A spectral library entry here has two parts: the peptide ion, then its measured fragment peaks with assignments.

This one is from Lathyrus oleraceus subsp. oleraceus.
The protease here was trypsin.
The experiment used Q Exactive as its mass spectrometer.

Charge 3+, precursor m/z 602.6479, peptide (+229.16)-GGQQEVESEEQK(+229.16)
1173.559 / 18 "b9"; 1077.563 / 14 "y7"; 1044.514 / 15 "b8"; 1026.507 / 16 "b8-H2O"; 978.494 / 87 "y6"; 960.483 / 33 "y6-H2O"; 957.483 / 72 "b7"; 929.487 / 31 "a7";
849.451 / 143 "y5"; 831.440 / 15 "y5-H2O"; 828.441 / 138 "b6"; 811.416 / 11 "b6-NH3"; 800.447 / 54 "a6"; 782.438 / 14; 762.419 / 74 "y4"; 748.384 / 34;
745.402 / 17; 744.409 / 26 "y4-H2O"; 729.373 / 999 "b5"; 728.370 / 24; 712.346 / 77 "b5-NH3"; 701.377 / 293 "a5"; 685.386 / 13; 684.349 / 26;
633.377 / 218 "y3"; 616.357 / 22; 615.366 / 57 "y3-H2O"; 600.330 / 584 "b4"; 599.330 / 21; 598.341 / 59; 583.303 / 63 "b4-NH3"; 572.335 / 142 "a4";
504.334 / 301 "y2"; 489.298 / 255; 487.307 / 185 "y2-NH3"; 486.326 / 41 "y2-H2O"; 472.272 / 584 "b3"; 471.266 / 12; 455.245 / 41 "b3-NH3"; 444.277 / 172 "a3";
421.208 / 20; 376.275 / 422 "y1"; 375.311 / 20; 375.272 / 15; 361.239 / 90; 359.249 / 11 "y1-NH3"; 352.114 / 42; 351.312 / 17;
348.164 / 13; 346.125 / 20 "int(ESE)"; 344.213 / 225 "b2"; 330.270 / 11; 328.114 / 26 "int(ESE-H2O)"; 316.218 / 20 "a2"; 313.243 / 17; 310.103 / 17;
298.140 / 19; 294.145 / 10; 287.192 / 50 "b1"; 286.671 / 12; 282.108 / 13; 259.267 / 347; 259.093 / 21 "int(EE)"; 258.108 / 44 "int(QE)";
257.262 / 349; 255.257 / 377; 253.247 / 308; 247.197 / 10; 241.082 / 142 "int(EE-H2O)"; 240.098 / 75 "int(QE-H2O)"; 231.098 / 10 "int(EE-CO)"; 230.170 / 330 "tag ion";
229.118 / 46 "int(EV)"; 223.071 / 13; 217.082 / 79 "int(ES)"; 213.087 / 19; 212.103 / 13; 201.123 / 38 "int(EV-CO)"; 199.071 / 75 "int(ES-H2O)"; 195.077 / 26;
189.087 / 73 "int(ES-CO)"; 186.153 / 14; 183.113 / 43; 181.061 / 26; 173.150 / 19; 171.076 / 27; 154.050 / 15; 153.066 / 16;
110.072 / 12
Estimated confidence: near certain, 99%

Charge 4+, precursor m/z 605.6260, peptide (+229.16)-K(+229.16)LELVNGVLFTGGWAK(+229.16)
1424.924 / 81 "b9"; 1407.897 / 21 "b9-NH3"; 1311.841 / 330 "b8"; 1294.820 / 33 "b8-NH3"; 1283.845 / 195 "a8"; 1266.818 / 61; 1212.775 / 999 "b7"; 1194.761 / 20 "b7-H2O";
1184.777 / 44 "a7"; 1170.701 / 34; 1168.778 / 28; 1160.725 / 18; 1155.751 / 374 "b6"; 1127.755 / 30 "a6"; 1041.707 / 238 "b5"; 1013.712 / 79 "a5";
942.639 / 279 "b4"; 914.646 / 73 "a4"; 848.485 / 31 "y6"; 829.556 / 277 "b3"; 801.558 / 38 "a3"; 747.435 / 84 "y5"; 713.467 / 14; 700.511 / 25 "b2";
690.415 / 46 "y4"; 672.516 / 12 "a2"; 655.924 / 15; 633.389 / 37 "y3"; 616.364 / 27 "y3-NH3"; 587.427 / 31 "b1"; 529.871 / 10; 520.335 / 21;
471.323 / 12; 447.313 / 282 "y2"; 405.263 / 11; 386.779 / 16; 376.276 / 197 "y1"; 373.166 / 18; 294.218 / 11 "b1++"; 271.140 / 11 "int(VNG)";
259.267 / 120; 257.261 / 129; 255.254 / 152; 253.248 / 159; 249.123 / 12 "int(FT)"; 248.181 / 25; 244.108 / 15 "int(GW)"; 233.165 / 18;
231.113 / 14 "int(FT-H2O)"; 230.170 / 105 "tag ion"; 216.113 / 23 "int(GW-CO)"; 172.072 / 10 "int(NG)"; 170.060 / 26; 159.092 / 176 "immonium W"; 159.077 / 18 "int(TG)"; 136.076 / 12;
132.081 / 30; 120.081 / 196 "immonium F"; 110.072 / 16
Estimated confidence: near certain, 99%

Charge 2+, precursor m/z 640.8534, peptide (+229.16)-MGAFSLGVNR
1323.005 / 32; 1280.694 / 433 "precursor"; 1183.471 / 27; 1125.575 / 218; 1123.574 / 425; 1122.567 / 86; 1109.555 / 26; 1108.583 / 25;
1105.560 / 85; 1051.534 / 110; 976.591 / 49; 920.494 / 151 "y9"; 893.474 / 318 "b7"; 863.472 / 68 "y8"; 857.520 / 53; 849.452 / 105;
847.442 / 42; 840.494 / 71; 836.455 / 140 "b6"; 829.526 / 133; 812.492 / 34; 808.462 / 34 "a6"; 792.437 / 48 "y7"; 744.438 / 68;
727.408 / 172; 723.370 / 371 "b5"; 716.439 / 556; 705.359 / 97 "b5-H2O"; 699.414 / 82; 695.373 / 60 "a5"; 645.367 / 40 "y6"; 636.336 / 176 "b4";
608.344 / 73 "a4"; 580.340 / 47; 558.338 / 25 "y5"; 511.803 / 76; 500.314 / 31; 489.270 / 181 "b3"; 483.288 / 271; 461.275 / 72 "a3";
455.293 / 33; 445.251 / 33 "y4"; 433.187 / 30; 429.264 / 57; 428.225 / 24 "y4-NH3"; 423.224 / 24; 418.232 / 102 "b2"; 415.266 / 115;
391.136 / 30; 386.271 / 50; 377.238 / 24; 376.275 / 61; 372.721 / 140; 369.244 / 42; 368.193 / 23; 363.166 / 25 "int(GAFS)";
361.210 / 89 "b1"; 359.171 / 28; 353.181 / 25; 351.311 / 44; 344.249 / 82; 333.215 / 88 "a1"; 329.220 / 23; 315.176 / 82;
299.188 / 35; 294.181 / 44; 289.162 / 48 "y2"; 278.162 / 120; 276.156 / 69; 272.135 / 137 "y2-NH3"; 263.105 / 31; 259.264 / 802;
258.145 / 38 "int(SLG)"; 257.258 / 999; 255.257 / 883; 255.109 / 73; 253.250 / 790; 250.661 / 58; 248.181 / 58; 245.128 / 47;
238.082 / 35; 236.663 / 41; 230.170 / 761 "tag ion"; 217.134 / 29; 212.103 / 33; 201.123 / 43; 188.160 / 100; 186.153 / 45;
175.157 / 23; 175.119 / 309 "y1"; 173.149 / 34; 173.129 / 75; 157.097 / 22; 157.072 / 38; 147.113 / 42; 120.081 / 247 "immonium F";
116.071 / 31; 115.087 / 27; 112.087 / 55 "immonium R-NH3"; 110.071 / 99
Estimated confidence: near certain, 99%

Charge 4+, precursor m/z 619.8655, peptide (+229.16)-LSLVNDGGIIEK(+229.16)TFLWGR
1548.914 / 146 "y11"; 1378.805 / 728 "y9"; 1265.720 / 222 "y8"; 1223.687 / 140; 1176.839 / 50; 1136.675 / 151 "y7"; 1127.747 / 41; 1118.180 / 46;
985.553 / 245 "b8"; 968.532 / 138 "b8-NH3"; 967.541 / 43 "y15++"; 961.585 / 47; 957.556 / 48 "a8"; 928.531 / 49 "b7"; 871.510 / 62 "b6"; 852.472 / 36 "y13-NH3++";
848.512 / 62; 827.445 / 48; 820.511 / 39; 803.972 / 77; 779.420 / 116 "y6"; 756.481 / 73 "b5"; 735.426 / 45 "int(EK(+229.16)TF)"; 699.388 / 39;
678.374 / 77 "y5"; 661.965 / 34; 642.439 / 358 "b4"; 642.390 / 46; 624.864 / 33; 614.438 / 32; 606.380 / 34 "int(K(+229.16)TF)"; 600.393 / 53 "int(IEK(+229.16))";
588.360 / 32 "int(EK(+229.16)T)"; 587.372 / 35; 570.345 / 61 "int(EK(+229.16)T-H2O)"; 559.331 / 78; 547.343 / 41; 543.371 / 920 "b3"; 542.377 / 31; 531.304 / 144 "y4";
525.360 / 144 "b3-H2O"; 515.375 / 251 "a3"; 513.358 / 47; 495.792 / 29; 487.308 / 85 "int(EK(+229.16))"; 459.311 / 29 "int(K(+229.16)T)"; 433.296 / 48; 430.286 / 723 "b2";
427.229 / 35; 418.220 / 105 "y3"; 412.276 / 100 "b2-H2O"; 410.759 / 34; 402.291 / 87 "a2"; 402.255 / 26; 401.194 / 51 "y3-NH3"; 400.275 / 42;
376.276 / 89; 344.119 / 34 "int(NDGG)"; 343.254 / 289 "b1"; 338.170 / 24; 317.176 / 148; 315.259 / 76 "a1"; 313.243 / 26; 312.119 / 24;
301.244 / 30; 300.171 / 29 "int(LW)"; 287.100 / 25 "int(NDG)"; 273.214 / 22; 259.272 / 199; 257.258 / 349; 255.249 / 599; 253.245 / 999;
249.123 / 35 "int(TF)"; 248.181 / 77; 247.196 / 25; 233.165 / 30; 232.140 / 41 "y2"; 230.170 / 621 "tag ion"; 230.077 / 145 "int(ND)"; 228.134 / 30 "int(GGI)";
227.103 / 28; 226.119 / 29; 221.128 / 31 "int(TF-CO)"; 215.139 / 30; 215.114 / 31 "y2-NH3"; 213.050 / 29; 212.067 / 27; 202.082 / 34 "int(ND-CO)";
185.055 / 28; 184.072 / 30; 175.119 / 157 "y1"; 173.150 / 41; 171.113 / 22 "int(GI)"; 170.060 / 30; 158.092 / 64 "y1-NH3"; 143.118 / 51 "int(GI-CO)";
136.076 / 80; 120.081 / 221 "immonium F"; 112.087 / 38 "immonium R-NH3"; 110.072 / 140
Estimated confidence: near certain, 99%

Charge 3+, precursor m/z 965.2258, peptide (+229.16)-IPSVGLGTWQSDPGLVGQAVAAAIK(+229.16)
2683.810 / 66; 2657.572 / 62; 2051.874 / 52; 1916.521 / 43; 1640.920 / 40; 1606.850 / 92 "b14-H2O"; 1470.781 / 325 "b12"; 1304.291 / 38;
1268.716 / 96 "b10"; 1156.728 / 64 "y10"; 1140.661 / 79 "b9"; 1128.527 / 53; 1122.652 / 133 "b9-H2O"; 1112.675 / 44; 1057.657 / 314 "y9"; 954.580 / 415 "b8";
936.571 / 128 "b8-H2O"; 926.586 / 85 "a8"; 872.577 / 222 "y7"; 864.609 / 44; 853.533 / 243 "b7"; 827.370 / 37; 801.540 / 360 "y6"; 796.514 / 281 "b6";
768.518 / 99 "a6"; 711.380 / 53; 702.471 / 696 "y5"; 683.429 / 379 "b5"; 631.434 / 511 "y4"; 626.406 / 255 "b4"; 623.352 / 54; 598.413 / 169 "a4";
594.324 / 64; 569.298 / 106; 560.397 / 537 "y3"; 557.347 / 61; 552.316 / 63 "int(PGLVGQ)"; 547.829 / 44; 529.317 / 49; 527.338 / 203 "b3";
517.204 / 38 "int(WQSD)"; 509.328 / 40 "b3-H2O"; 499.344 / 48 "a3"; 489.359 / 577 "y2"; 468.788 / 40; 441.282 / 39; 427.229 / 38; 426.271 / 83;
424.256 / 37 "int(PGLVG)"; 390.714 / 44; 384.224 / 44; 382.208 / 44; 376.275 / 941 "y1"; 371.166 / 144; 367.234 / 76 "int(PGLV)"; 343.254 / 773 "b1";
341.218 / 91; 341.182 / 38 "int(PSVG)"; 339.239 / 180; 339.112 / 59; 331.125 / 53 "int(QSD)"; 315.259 / 358 "a1"; 315.144 / 102 "int(WQ)"; 313.187 / 60 "int(AVAA)";
313.113 / 57 "int(QSD-H2O)"; 311.170 / 55; 298.118 / 91; 288.134 / 38 "int(TW)"; 270.108 / 88 "int(DPG)"; 268.165 / 387 "int(PGL)"; 266.150 / 41; 259.267 / 324;
259.122 / 68; 257.260 / 466; 257.124 / 165 "int(GQA)"; 255.253 / 735; 254.150 / 42; 253.248 / 981; 248.181 / 65; 242.150 / 76 "int(AVA)";
240.170 / 186; 230.170 / 999 "tag ion"; 226.119 / 38; 214.118 / 40 "int(AAA)"; 213.087 / 59 "int(DP)"; 212.102 / 37; 204.113 / 50; 200.103 / 56 "int(QA)";
187.087 / 42; 186.153 / 57; 185.092 / 45 "int(PS)"; 173.150 / 74; 172.108 / 56 "int(QA-CO)"; 159.092 / 438 "immonium W"; 155.081 / 395 "int(PG)"; 143.118 / 42;
136.076 / 41; 132.081 / 44; 120.081 / 90; 110.071 / 104
Estimated confidence: near certain, 99%

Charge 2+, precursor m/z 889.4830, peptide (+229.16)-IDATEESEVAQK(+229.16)
1777.954 / 332 "precursor"; 1759.952 / 45; 1622.836 / 61; 1620.837 / 75; 1435.708 / 40 "y11"; 1402.694 / 18 "b11"; 1320.685 / 58 "y10"; 1274.640 / 103 "b10";
1249.650 / 24 "y9"; 1203.599 / 133 "b9"; 1176.791 / 15; 1175.606 / 28 "a9"; 1149.603 / 21; 1148.611 / 14; 1104.528 / 258 "b8"; 1100.200 / 14;
1086.517 / 83 "b8-H2O"; 1076.529 / 62 "a8"; 1074.518 / 17; 1019.560 / 44 "y7"; 975.483 / 90 "b7"; 957.473 / 31 "b7-H2O"; 947.493 / 16 "a7"; 877.566 / 13;
867.469 / 11; 860.454 / 28; 850.275 / 12; 803.482 / 27 "y5"; 800.347 / 13; 759.408 / 180 "b5"; 741.396 / 15 "b5-H2O"; 731.415 / 35 "a5";
674.439 / 93 "y4"; 630.366 / 99 "b4"; 612.357 / 26 "b4-H2O"; 602.372 / 36 "a4"; 588.429 / 41; 586.337 / 14; 575.371 / 203 "y3"; 569.266 / 12;
545.314 / 13; 529.319 / 144 "b3"; 517.113 / 10; 508.034 / 12; 504.335 / 163 "y2"; 501.324 / 36 "a3"; 487.308 / 38 "y2-NH3"; 486.323 / 12 "y2-H2O";
475.345 / 69; 471.316 / 11; 458.281 / 510 "b2"; 457.279 / 12; 430.286 / 14 "a2"; 423.665 / 11; 417.162 / 17 "int(DATE)"; 399.151 / 14;
387.150 / 10; 386.297 / 14; 376.275 / 322 "y1"; 375.311 / 68; 374.224 / 11; 360.281 / 18; 360.142 / 11 "int(TEE)"; 359.213 / 12;
358.230 / 10; 351.311 / 31; 343.254 / 111 "b1"; 328.113 / 14; 316.150 / 13 "int(SEV)"; 315.259 / 195 "a1"; 313.244 / 33; 309.226 / 11;
270.108 / 19; 261.214 / 14; 259.268 / 707; 259.220 / 20; 259.092 / 21; 257.262 / 815; 257.201 / 15; 255.256 / 999;
253.248 / 988; 248.180 / 15; 247.197 / 12; 246.165 / 13; 241.082 / 23; 230.170 / 949 "tag ion"; 229.167 / 24; 228.155 / 14;
225.211 / 11; 219.147 / 12; 217.082 / 18; 216.098 / 16; 199.072 / 15; 198.087 / 12; 186.153 / 53; 175.156 / 24;
175.119 / 18; 173.150 / 44
Estimated confidence: near certain, 99%